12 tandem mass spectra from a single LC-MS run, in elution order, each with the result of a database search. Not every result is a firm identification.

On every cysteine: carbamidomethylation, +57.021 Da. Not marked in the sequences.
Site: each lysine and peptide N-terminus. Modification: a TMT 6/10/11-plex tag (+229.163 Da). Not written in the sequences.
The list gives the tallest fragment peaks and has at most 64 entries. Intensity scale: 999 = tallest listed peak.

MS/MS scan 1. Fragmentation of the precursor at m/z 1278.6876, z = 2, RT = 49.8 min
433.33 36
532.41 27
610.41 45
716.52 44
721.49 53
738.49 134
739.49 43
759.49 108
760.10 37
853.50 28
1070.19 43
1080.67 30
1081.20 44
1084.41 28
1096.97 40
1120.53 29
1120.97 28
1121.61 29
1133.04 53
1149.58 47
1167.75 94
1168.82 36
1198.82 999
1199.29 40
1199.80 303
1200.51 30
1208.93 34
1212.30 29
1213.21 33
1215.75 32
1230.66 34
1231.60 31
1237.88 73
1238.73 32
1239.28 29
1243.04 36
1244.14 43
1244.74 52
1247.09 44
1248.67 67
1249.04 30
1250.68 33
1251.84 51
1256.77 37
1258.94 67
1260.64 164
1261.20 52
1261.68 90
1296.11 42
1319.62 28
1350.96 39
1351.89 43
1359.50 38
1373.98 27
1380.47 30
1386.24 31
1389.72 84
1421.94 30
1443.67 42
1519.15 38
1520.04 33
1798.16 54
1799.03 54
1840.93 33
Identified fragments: y2 +GK (433.33), y3 +V (532.41), y5 +AL (716.52), y9 (1167.75), b5 (759.49), b10 (1389.72), b14 (1840.93), b9-H2O (1256.77), y9 13C (1168.82)
Peptide call: TTLVDNNTWN[+0.9840]NSHIALVGK, weak

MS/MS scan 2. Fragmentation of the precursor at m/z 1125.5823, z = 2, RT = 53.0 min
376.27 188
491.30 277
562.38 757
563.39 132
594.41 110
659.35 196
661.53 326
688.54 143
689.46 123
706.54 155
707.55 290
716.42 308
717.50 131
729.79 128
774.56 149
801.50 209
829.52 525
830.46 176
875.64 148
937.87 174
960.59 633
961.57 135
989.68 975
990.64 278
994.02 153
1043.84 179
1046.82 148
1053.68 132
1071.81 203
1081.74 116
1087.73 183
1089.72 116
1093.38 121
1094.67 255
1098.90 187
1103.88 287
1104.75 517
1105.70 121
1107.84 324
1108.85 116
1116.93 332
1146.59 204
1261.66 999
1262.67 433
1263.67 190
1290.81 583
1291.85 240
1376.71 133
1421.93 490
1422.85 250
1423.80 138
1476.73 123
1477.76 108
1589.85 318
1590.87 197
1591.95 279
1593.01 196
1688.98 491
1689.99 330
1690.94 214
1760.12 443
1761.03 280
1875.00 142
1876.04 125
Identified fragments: y1 +K (376.27), y2 +W (562.38), y3 +V (661.53), y4 +L (774.56), y5 +T (875.64), y6 +N (989.68), y7 +N[+0.9840] (1104.75), y9 +GE (1290.81), y10 +M (1421.93), y12 +GI (1591.95), y14 +PA (1760.12), b2 +TC (491.30), b4 +PA (659.35), b5 +G (716.42), b6 +I (829.52), b7 +M (960.59), b9 +GE (1146.59), b10 +N[+0.9840] (1261.66), b12 +NT (1476.73), b13 +L (1589.85), b14 +V (1688.98), b15 +W (1875.00), y7-NH3 (1087.73), a5 (688.54), a6 (801.50), parent-H2O++ (1116.93), y2 13C (563.39), b5 13C (717.50), b6 13C (830.46), b7 13C (961.57), y6 13C (990.64), y7 13C (1105.70), b10 13C (1262.67), y9 13C (1291.85), y10 13C (1422.85), b12 13C (1477.76), b13 13C (1590.87), y12 13C (1593.01), b14 13C (1689.99), y14 13C (1761.03), b15 13C (1876.04)
Peptide call: TCPAGIMGEN[+0.9840]NTLVWK, strong
Elemental formula: C93[13C]8H162N22[15N]2O29S2; Explained intensity: 77%; Order taken from the database: T1-C2, P3-A4, G8-E9

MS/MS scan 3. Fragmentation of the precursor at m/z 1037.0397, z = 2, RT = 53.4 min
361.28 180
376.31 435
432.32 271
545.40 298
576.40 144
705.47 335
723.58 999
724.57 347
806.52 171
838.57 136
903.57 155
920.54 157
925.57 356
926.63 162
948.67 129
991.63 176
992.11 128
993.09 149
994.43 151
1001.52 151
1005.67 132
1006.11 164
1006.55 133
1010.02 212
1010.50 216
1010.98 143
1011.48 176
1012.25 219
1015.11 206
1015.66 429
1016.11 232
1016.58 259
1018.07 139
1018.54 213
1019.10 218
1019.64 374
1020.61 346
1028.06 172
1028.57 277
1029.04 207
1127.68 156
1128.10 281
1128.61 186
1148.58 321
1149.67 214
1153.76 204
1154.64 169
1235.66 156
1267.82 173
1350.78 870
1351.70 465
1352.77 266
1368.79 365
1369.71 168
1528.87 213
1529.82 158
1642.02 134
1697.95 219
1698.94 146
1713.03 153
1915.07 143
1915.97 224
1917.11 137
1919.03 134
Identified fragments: y1 +K (376.31), y3 +TV (576.40), y4 +F (723.58), y5 +D (838.57), y6 +S (925.57), y8 +N[+0.9840]I (1153.76), y9 +N (1267.82), y10 +T (1368.79), y11 +C (1528.87), y12 +L (1642.02), y13 +A (1713.03), b1 +M (361.28), b2 +A (432.32), b3 +L (545.40), b4 +C (705.47), b5 +T (806.52), b6 +N (920.54), b8 +N[+0.9840]I (1148.58), b9 +S (1235.66), b10 +D (1350.78), b13 +FTV (1697.95), b6-NH3 (903.57), b7-NH3 (1018.54), parent-H2O++ (1028.06), y4 13C (724.57), y6 13C (926.63), b8 13C (1149.67), y8 13C (1154.64), b10 13C (1351.70), y10 13C (1369.71), y11 13C (1529.82), b13 13C (1698.94)
Peptide call: MALCTNN[+0.9840]ISDFTVK, strong
Elemental formula: C84[13C]8H151N19[15N]2O28S2; Explained intensity: 57%; Order taken from the database: N7-I8, T12-V13

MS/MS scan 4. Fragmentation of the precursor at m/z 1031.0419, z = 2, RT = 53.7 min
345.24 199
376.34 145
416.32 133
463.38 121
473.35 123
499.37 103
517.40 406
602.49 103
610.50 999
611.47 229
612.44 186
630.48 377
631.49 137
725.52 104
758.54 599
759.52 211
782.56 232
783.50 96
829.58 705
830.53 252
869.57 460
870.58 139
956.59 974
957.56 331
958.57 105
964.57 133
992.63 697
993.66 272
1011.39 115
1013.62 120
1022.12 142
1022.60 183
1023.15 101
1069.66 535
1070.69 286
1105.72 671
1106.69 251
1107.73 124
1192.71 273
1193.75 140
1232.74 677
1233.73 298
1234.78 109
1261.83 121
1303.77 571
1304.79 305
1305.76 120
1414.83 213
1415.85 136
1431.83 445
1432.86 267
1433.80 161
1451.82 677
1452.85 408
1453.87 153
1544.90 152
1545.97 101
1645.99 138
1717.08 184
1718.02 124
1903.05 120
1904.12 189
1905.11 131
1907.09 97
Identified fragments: y1 +K (376.34), y2 +S (463.38), y3 +F (610.50), y4 +N[+0.9840] (725.52), y5 +G (782.56), y6 +S (869.57), y7 +S (956.59), y8 +L (1069.66), y9 +Y (1232.74), y10 +A (1303.77), y11 +Q (1431.83), y12 +I (1544.90), y13 +T (1645.99), y14 +A (1717.08), b1 +D (345.24), b2 +A (416.32), b3 +T (517.40), b4 +I (630.48), b5 +Q (758.54), b6 +A (829.58), b7 +Y (992.63), b8 +L (1105.72), b9 +S (1192.71), b12 +SGN[+0.9840] (1451.82), y11-NH3 (1414.83), b3-H2O (499.37), b10-H2O (1261.83), a4 (602.49), parent-H2O++ (1022.12), y3 13C (611.47), b4 13C (631.49), b5 13C (759.52), y5 13C (783.50), b6 13C (830.53), y6 13C (870.58), y7 13C (957.56), b7 13C (993.66), y8 13C (1070.69), b8 13C (1106.69), b9 13C (1193.75), y9 13C (1233.73), y10 13C (1304.79), y11-NH3 13C (1415.85), y11 13C (1432.86), b12 13C (1452.85), y12 13C (1545.97), y14 13C (1718.02)
Peptide call: DATIQAYLSSGN[+0.9840]FSK, very strong
Elemental formula: C86[13C]8H147N19[15N]2O30; Explained intensity: 87%; Order taken from the database: none

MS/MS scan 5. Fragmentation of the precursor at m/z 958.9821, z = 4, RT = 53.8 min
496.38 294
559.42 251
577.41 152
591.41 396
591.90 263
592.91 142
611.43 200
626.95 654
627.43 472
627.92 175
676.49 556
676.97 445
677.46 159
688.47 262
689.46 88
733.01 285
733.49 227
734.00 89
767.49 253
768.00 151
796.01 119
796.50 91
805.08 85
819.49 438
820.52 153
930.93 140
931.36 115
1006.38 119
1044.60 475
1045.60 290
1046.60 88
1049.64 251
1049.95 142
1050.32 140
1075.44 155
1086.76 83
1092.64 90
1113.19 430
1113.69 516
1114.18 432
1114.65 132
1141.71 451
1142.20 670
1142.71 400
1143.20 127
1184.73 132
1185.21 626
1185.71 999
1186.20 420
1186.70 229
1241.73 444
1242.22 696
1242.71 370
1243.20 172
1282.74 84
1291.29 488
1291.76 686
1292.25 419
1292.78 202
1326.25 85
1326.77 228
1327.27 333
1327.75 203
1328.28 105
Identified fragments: y4 (496.38), y5 +N[+0.9840] (611.43), y8 +KTD (1184.73), y17++ (1113.19), y18++ +G (1141.71), y19++ +S (1185.21), y20++ +L (1241.73), y21++ +V (1291.29), y22++ +A (1326.77), y26+++ (1049.64), y27+++ +E (1092.64), b3 +VDD (559.42), b4 +E (688.47), b5 +M (819.49), b7 +PQ (1044.60), b8++ +H (591.41), b9++ +A (626.95), b10++ +V (676.49), b11++ +L (733.01), b13++ +SG (805.08), b4 13C (689.46), b5 13C (820.52), b7 13C (1045.60)
Peptide call: VDDEMPQHAVLSGPNLFINNLN[+0.9840]KTDN[+0.9840]GTYR, weak; else VDDEMPQHAVLSGPN[+0.9840]LFINNLNKTDN[+0.9840]GTYR, very weak; else VDDEMPQHAVLSGPNLFIN[+0.9840]NLNKTDN[+0.9840]GTYR, very weak; else VDDEMPQHAVLSGPNLFINN[+0.9840]LNKTDN[+0.9840]GTYR, very weak

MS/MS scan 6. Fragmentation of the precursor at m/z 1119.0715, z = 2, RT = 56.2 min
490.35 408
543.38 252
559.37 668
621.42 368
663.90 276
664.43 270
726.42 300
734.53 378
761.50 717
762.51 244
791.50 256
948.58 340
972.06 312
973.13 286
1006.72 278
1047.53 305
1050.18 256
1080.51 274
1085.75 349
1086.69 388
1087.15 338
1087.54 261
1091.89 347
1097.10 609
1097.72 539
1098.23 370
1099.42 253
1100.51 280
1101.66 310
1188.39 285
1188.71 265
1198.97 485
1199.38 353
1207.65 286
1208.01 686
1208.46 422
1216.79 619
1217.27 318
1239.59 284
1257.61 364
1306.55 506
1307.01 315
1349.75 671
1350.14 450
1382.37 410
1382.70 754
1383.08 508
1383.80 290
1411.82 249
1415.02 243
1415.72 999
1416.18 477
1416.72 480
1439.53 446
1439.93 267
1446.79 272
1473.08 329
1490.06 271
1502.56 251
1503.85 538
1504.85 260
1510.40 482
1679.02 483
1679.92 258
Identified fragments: y5 (559.37), y14 (1446.79), y15 +G (1503.85), b2 +LF (490.35), b3 +M (621.42), b4 +L (734.53), b5 +G (791.50), b7 +SQ (1006.72), b14 (1679.02), y15 13C (1504.85), b14 13C (1679.92)
Peptide call: LFMLGSQN[+0.9840]GSQGLDLEAAR, very weak; else LFMLGSQNGSQ[+0.9840]GLDLEAAR, very weak

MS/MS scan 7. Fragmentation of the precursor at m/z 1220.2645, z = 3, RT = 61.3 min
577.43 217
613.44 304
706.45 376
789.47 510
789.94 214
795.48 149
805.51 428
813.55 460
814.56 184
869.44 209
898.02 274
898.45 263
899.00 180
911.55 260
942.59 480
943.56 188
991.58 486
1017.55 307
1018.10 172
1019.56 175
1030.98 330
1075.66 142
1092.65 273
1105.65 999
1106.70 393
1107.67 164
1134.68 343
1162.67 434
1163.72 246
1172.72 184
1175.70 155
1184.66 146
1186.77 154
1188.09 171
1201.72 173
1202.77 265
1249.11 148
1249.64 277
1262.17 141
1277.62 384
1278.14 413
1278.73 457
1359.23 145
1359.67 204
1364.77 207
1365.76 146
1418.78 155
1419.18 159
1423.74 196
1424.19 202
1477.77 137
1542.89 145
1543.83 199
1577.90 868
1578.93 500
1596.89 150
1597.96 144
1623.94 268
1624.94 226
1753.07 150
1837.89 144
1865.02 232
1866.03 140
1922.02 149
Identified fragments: y4 (577.43), y5 +E (706.45), y6 +V (805.51), y7 +W (991.58), y8 +T (1092.65), y9 +W (1278.73), y12 +PSN[+0.9840] (1577.90), y12++ (789.47), y13++ +C (869.44), y14++ +G (898.02), y20++ (1249.11), y21++ +G (1277.62), y22++ +Y (1359.23), y23++ +E (1423.74), b4 (613.44), b6 +TV (813.55), b7 +E (942.59), b8 +Y (1105.65), b9 +G (1162.67), b15 (1865.02), b16 +G (1922.02), b6-H2O (795.48), b23-H2O++ (1418.78), a9 (1134.68), b6 13C (814.56), b7 13C (943.56), b8 13C (1106.70), b9 13C (1163.72), y12 13C (1578.93), b15 13C (1866.03)
Peptide call: NVAVTVEYGPSFEELGCPSN[+0.9840]WTWVEGSGK, strong
Elemental formula: C159[13C]8H246N36[15N]2O52S; Explained intensity: 60%; Order taken from the database: N1-V4, T5-V6, P10-L15, P18-N20, G26-K29

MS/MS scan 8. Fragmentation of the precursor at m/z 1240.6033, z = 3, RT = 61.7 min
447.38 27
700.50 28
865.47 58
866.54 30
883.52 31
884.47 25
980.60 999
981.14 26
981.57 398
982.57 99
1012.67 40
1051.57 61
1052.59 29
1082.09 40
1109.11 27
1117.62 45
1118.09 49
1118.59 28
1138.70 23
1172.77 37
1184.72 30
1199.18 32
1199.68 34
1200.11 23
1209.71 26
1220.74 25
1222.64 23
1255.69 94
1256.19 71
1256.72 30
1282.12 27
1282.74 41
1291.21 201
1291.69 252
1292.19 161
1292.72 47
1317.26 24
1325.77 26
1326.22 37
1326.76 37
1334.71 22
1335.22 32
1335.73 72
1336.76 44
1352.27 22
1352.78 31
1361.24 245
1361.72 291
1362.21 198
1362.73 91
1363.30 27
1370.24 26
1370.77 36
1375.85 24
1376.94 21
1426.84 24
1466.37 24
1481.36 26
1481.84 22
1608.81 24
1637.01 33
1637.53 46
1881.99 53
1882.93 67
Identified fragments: y8 (883.52), y9 +P (980.60), y10 +A (1051.57), y11 +S (1138.70), y12 +A (1209.71), b8 (1222.64), b9 +I (1335.73), b11 +CL (1608.81), b14 +N[+0.9840]GT (1881.99), b17++ +PAL (1082.09), b18++ +A (1117.62), b19++ +Y (1199.18), b20++ +L (1255.69), b21++ +A (1291.21), b22++ +S (1334.71), b22-H2O++ (1325.77), b23-H2O++ (1361.24), y10 13C (1052.59), b9 13C (1336.76), b14 13C (1882.93)
Peptide call: YNQETPMEICLN[+0.9840]GTPALAYLASAPPPLCPSGR picked at isotope +1, strong
Elemental formula: C160[13C]4H257N40[15N]O51S3; Explained intensity: 45%; Order taken from the database: Y1-E8, C10-L11, N12-T14, P15-L17, P25-R32

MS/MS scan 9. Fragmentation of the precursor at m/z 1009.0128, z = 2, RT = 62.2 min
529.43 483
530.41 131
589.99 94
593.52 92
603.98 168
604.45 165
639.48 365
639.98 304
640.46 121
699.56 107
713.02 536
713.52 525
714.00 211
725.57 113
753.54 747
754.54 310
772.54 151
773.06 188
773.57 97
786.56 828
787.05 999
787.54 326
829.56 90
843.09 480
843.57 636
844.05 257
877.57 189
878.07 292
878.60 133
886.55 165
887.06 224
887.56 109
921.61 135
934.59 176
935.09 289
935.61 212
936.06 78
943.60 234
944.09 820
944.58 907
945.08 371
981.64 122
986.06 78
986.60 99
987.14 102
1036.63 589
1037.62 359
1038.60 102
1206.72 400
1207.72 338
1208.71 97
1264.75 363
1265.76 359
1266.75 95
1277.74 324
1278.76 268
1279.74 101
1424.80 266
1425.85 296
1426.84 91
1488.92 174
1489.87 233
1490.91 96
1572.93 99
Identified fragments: y5 (593.52), y9 (981.64), y12 +PAD (1264.75), y14 +SH (1488.92), b3 +SPD (529.43), b5 +SH (753.54), b7 +PA (921.61), b8 +D (1036.63), b10 +GI (1206.72), b10++ (603.98), b11 +A (1277.74), b11++ (639.48), b12 +F (1424.80), b12++ (713.02), b13++ +F (786.56), b14++ +I (843.09), b15++ +S (886.55), b16++ +N (943.60), a5 (725.57), b3 13C (530.41), b5 13C (754.54), b8 13C (1037.62), b10 13C (1207.72), y12 13C (1265.76), b11 13C (1278.76), b12 13C (1425.85)
Peptide call: SPDSHPADGIAFFISNI, very strong
Elemental formula: C89[13C]4H138N21[15N]O28; Explained intensity: 48%; Order taken from the database: S1-D3, S4-H5, P6-A7, G9-I10

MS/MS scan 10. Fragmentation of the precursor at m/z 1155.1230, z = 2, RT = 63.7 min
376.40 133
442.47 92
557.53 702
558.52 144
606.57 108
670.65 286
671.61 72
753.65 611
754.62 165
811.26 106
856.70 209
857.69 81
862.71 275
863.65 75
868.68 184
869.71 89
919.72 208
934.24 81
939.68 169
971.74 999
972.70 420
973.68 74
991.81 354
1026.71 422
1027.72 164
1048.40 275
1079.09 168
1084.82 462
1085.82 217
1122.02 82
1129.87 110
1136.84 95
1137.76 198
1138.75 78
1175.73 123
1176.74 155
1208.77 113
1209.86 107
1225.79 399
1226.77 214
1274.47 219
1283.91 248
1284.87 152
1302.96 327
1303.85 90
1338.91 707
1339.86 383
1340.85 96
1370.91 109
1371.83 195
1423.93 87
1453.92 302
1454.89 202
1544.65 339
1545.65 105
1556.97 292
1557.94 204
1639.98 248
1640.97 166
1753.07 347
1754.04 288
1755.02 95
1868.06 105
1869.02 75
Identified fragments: y1 +K (376.40), y3 +TE (606.57), y4 +F (753.65), y5 +N[+0.9840] (868.68), y6 +A (939.68), y7 +S (1026.71), y9 +AQ (1225.79), y10 +L (1338.91), y11 +D (1453.92), y12 +W (1639.98), y13 +L (1753.07), y14 +D (1868.06), b2 +VI (442.47), b3 +D (557.53), b4 +L (670.65), b5 +W (856.70), b6 +D (971.74), b7 +L (1084.82), b9 +AQ (1283.91), b10 +S (1370.91), b12 +AN[+0.9840] (1556.97), y8-H2O (1136.84), y9-NH3 (1208.77), b11-H2O (1423.93), y8-NH3 or b8-H2O (1137.76), b3 13C (558.52), b4 13C (671.61), y4 13C (754.62), b5 13C (857.69), y5 13C (869.71), b6 13C (972.70), y7 13C (1027.72), b7 13C (1085.82), y9-NH3 13C (1209.86), y9 13C (1226.77), b9 13C (1284.87), y10 13C (1339.86), y11 13C (1454.89), b12 13C (1557.94), y12 13C (1640.97), y13 13C (1754.04), y14 13C (1869.02)
Peptide call: VIDLWDLAQSAN[+0.9840]FTEK, very strong
Elemental formula: C100[13C]8H167N21[15N]2O32; Explained intensity: 75%; Order taken from the database: V1-I2, A8-Q9, T14-E15

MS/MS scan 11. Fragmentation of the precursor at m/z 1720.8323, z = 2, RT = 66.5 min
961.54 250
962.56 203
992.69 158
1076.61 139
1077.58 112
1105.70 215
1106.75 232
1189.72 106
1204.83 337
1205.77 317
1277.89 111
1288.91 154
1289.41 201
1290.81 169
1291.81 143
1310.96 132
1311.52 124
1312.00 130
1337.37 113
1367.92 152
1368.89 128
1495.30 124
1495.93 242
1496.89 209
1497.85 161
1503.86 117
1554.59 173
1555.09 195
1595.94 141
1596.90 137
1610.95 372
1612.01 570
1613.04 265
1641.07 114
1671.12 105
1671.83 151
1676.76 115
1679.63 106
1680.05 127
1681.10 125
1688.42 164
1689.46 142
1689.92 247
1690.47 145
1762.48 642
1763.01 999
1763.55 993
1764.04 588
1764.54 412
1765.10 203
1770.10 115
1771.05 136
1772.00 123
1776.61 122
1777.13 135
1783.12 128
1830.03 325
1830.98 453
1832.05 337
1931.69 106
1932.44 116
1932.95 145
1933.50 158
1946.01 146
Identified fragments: y9 (961.54), y10 +N[+0.9840] (1076.61), y11 +I (1189.72), y12 +T (1290.81), y15 +GTF (1595.94), y17 +SF (1830.03), y23++ (1288.91), b7 (992.69), b8 +L (1105.70), b9 +V (1204.83), b10 +Y (1367.92), b11 +Q (1495.93), b12 +D (1610.95), b13-H2O (1680.05), y10 13C (1077.58), b9 13C (1205.77), y12 13C (1291.81), b10 13C (1368.89), b11 13C (1496.89), y15 13C (1596.90), b13-H2O 13C (1681.10), y17 13C (1830.98)
Peptide call: GLETFSQLVYQDSFGTFTIN[+0.9840]ESSIADSPR picked at isotope +1, moderate; else GLETFSQLVYQ[+0.9840]DSFGTFTIN[+0.9840]ESSIADSPR, very weak

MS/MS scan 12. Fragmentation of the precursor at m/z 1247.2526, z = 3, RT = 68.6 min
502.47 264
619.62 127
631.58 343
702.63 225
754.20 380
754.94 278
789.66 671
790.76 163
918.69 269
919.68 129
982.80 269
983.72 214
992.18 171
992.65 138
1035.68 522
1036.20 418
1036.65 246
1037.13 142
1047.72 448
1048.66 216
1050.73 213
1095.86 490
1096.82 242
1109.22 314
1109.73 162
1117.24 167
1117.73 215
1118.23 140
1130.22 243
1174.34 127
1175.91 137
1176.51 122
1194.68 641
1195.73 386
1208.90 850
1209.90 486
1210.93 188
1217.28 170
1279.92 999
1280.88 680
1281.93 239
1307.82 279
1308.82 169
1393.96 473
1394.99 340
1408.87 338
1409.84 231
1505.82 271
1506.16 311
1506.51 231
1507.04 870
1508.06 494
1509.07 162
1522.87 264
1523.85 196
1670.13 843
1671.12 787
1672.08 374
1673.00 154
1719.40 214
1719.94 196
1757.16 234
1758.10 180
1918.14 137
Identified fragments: y4 (502.47), y5 +E (631.58), y6 +A (702.63), y7 +S (789.66), y8 +E (918.69), y9 +E (1047.72), y10 +M[+15.9949] (1194.68), y11 +L (1307.82), y12 +T (1408.87), y13 +N (1522.87), y17++ (992.18), y18++ +S (1035.68), y19++ +Y (1117.24), b3 +EFI (619.62), b6 +FSE (982.80), b7 +L (1095.86), b8 +L (1208.90), b9 +A (1279.92), b10 +N (1393.96), b11 +L (1507.04), b12 +Y (1670.13), b13 +S (1757.16), b17++ (1109.22), y13-NH3 (1505.82), y7 13C (790.76), y8 13C (919.68), b6 13C (983.72), y9 13C (1048.66), b7 13C (1096.82), y10 13C (1195.73), b8 13C (1209.90), b9 13C (1280.88), y11 13C (1308.82), b10 13C (1394.99), y12 13C (1409.84), b11 13C (1508.06), y13 13C (1523.85), b12 13C (1671.12), b13 13C (1758.10)
Peptide call: EFIFSELLANLYSCGDQNTLM[+15.9949]EESAEQAQR picked at isotope +1, moderate; else EFIFSELLANLYSCGDQN[+0.9840]TLM[+15.9949]EESAEQAQR, very weak

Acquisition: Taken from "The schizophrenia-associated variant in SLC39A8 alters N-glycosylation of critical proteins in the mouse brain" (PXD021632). The study asks whether the schizophrenia-associated A391T variant of the manganese transporter SLC39A8 changes protein N-glycosylation in the brain, using homozygous knock-in mice compared with wild type. Cortex N-glycopeptides from several mice were enriched, TMT-labelled, pooled and fractionated by high-pH reversed phase. These runs are fractions of one multiplexed pool. Cortex lysed in SDS, S-trap tryptic digestion, N-glycopeptide enrichment by HILIC and multi-lectin (ConA, WGA, RCA120), PNGase F deglycosylation, TMT 10-plex labelling, high-pH fractionation into 15 fractions, Orbitrap Fusion Lumos LC-MS/MS. Conditions of this sample: organism: Mus musculus; material: cerebral cortex; time: adult; extract: N-glycopeptides (HILIC and multi-lectin enrichment, PNGase F deglycosylated); fraction: 11. Protein digestion was performed with trypsin. Data were collected with CID fragmentation on Orbitrap Fusion Lumos. The fragment scans are low resolution (about ±0.5 m/z).